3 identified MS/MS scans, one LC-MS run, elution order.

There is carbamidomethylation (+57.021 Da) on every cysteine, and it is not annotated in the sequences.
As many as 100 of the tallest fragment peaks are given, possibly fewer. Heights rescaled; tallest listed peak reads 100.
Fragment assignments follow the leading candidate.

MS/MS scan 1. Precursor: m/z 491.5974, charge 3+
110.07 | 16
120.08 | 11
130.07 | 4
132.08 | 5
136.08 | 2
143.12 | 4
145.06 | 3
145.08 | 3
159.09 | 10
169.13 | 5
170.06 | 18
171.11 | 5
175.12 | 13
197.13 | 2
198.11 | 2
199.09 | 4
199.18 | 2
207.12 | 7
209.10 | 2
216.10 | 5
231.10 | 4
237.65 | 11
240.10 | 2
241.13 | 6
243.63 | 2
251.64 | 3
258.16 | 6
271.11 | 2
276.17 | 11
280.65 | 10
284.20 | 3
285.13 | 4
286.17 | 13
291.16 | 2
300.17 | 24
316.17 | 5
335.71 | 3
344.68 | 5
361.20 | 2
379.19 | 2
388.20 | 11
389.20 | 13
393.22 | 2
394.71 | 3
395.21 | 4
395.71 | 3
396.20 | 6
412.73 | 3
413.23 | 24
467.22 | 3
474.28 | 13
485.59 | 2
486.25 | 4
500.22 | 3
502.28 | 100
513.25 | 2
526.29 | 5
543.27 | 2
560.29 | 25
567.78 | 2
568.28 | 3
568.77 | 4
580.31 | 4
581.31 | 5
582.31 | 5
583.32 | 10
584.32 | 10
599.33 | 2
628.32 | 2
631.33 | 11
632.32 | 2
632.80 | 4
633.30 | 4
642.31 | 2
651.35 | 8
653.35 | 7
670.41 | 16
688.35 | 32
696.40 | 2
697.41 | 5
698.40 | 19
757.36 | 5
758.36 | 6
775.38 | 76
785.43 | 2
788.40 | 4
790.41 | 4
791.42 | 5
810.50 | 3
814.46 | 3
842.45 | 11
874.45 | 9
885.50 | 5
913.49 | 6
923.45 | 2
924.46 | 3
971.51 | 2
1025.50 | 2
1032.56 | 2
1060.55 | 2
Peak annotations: 175.12 (y1), 276.17 (y2), 413.23 (y3), 207.12 (y3 2+), 560.29 (y4), 280.65 (y4 2+), 631.33 (y5), 316.17 (y5 2+), 688.35 (y6), 344.68 (y6 2+), 775.38 (y7), 388.20 (y7 2+), 874.45 (y8), 971.51 (y9), 486.25 (y9 2+), 258.16 (b2), 389.20 (b3), 502.28 (b4), 251.64 (b4 2+), 599.33 (b5), 300.17 (b5 2+), 698.40 (b6), 785.43 (b7), 393.22 (b7 2+), 842.45 (b8), 913.49 (b9), 1060.55 (b10), 395.21 (y3-H2O), 198.11 (y3-H2O 2+), 543.27 (y4-NH3), 758.36 (y7-NH3), 379.19 (y7-H2O 2+), 241.13 (b2-NH3), 291.16 (b5-H2O 2+), 412.73 (b8-H2O 2+), 361.20 (a3), 474.28 (a4), 670.41 (a6), 814.46 (a8), 885.50 (a9), 1032.56 (a10), 485.59 (prec-H2O 3+), 145.06 (int(SG)), 169.13 (int(PV-CO)), 197.13 (int(PV)), 285.13 (int(FH)), 110.07 (imm H), 120.08 (imm F)
Candidate: TRMLPVSGAFHTR
How sure: secure, 99%

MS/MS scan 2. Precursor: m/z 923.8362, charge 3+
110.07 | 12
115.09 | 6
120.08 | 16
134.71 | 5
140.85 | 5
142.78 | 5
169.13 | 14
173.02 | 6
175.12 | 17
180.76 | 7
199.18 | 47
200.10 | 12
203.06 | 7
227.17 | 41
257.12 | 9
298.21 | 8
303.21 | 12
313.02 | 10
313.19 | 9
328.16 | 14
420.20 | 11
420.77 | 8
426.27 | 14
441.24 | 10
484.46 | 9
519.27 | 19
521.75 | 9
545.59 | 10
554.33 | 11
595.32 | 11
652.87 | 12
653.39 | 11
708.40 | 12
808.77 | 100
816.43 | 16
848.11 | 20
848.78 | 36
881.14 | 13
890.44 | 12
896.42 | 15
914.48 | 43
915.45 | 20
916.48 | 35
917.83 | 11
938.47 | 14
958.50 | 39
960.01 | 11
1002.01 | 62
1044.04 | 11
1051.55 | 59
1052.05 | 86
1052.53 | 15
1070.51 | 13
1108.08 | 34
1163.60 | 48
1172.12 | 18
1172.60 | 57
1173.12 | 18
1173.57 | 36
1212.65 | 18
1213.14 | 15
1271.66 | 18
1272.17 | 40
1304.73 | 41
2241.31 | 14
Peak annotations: 303.21 (y2), 595.32 (y4), 708.40 (y5), 958.50 (y15 2+), 1002.01 (y16 2+), 1051.55 (y17 2+), 1108.08 (y18 2+), 1172.12 (y19 2+), 1271.66 (y21 2+), 848.11 (y21 3+), 227.17 (b2), 298.21 (b3), 426.27 (b4), 554.33 (b5), 1163.60 (y19-NH3 2+), 199.18 (a2), 917.83 (prec-NH3 3+), 313.19 (int(LAQ)), 328.16 (int(AQQ)), 441.24 (int(LAQQ)), 110.07 (imm H), 1052.05 (y17 2+ 13C), 1272.17 (y21 2+ 13C)
Candidate: LLAQQLVSPVKWEQTMHAIYERK as its M+1 isotope
How sure: probable, 90%

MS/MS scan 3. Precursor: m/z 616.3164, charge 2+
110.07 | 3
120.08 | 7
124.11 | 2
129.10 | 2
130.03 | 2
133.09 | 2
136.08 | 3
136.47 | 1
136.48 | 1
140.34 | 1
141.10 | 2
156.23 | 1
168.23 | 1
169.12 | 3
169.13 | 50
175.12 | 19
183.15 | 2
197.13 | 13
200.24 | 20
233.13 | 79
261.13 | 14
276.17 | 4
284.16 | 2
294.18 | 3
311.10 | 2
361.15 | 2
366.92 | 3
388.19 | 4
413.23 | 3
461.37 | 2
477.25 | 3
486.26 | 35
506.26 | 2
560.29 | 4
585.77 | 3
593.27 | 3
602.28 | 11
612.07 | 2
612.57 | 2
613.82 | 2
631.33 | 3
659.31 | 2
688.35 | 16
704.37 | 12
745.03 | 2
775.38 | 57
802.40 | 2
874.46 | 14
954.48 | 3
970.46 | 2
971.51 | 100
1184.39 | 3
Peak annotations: 175.12 (y1), 276.17 (y2), 413.23 (y3), 560.29 (y4), 631.33 (y5), 688.35 (y6), 775.38 (y7), 388.19 (y7 2+), 874.46 (y8), 971.51 (y9), 486.26 (y9 2+), 261.13 (b2), 954.48 (y9-NH3), 477.25 (y9-H2O 2+), 197.13 (b2-CH4SO), 294.18 (b3-CH4SO), 233.13 (a2), 284.16 (int(PVS)), 110.07 (imm H), 120.08 (imm F)
Candidate: M[Oxidation]LPVSGAFHTR
How sure: secure, 99%

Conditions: Species of origin: Homo sapiens. Enzyme: trypsin. Fragmentation was done with HCD.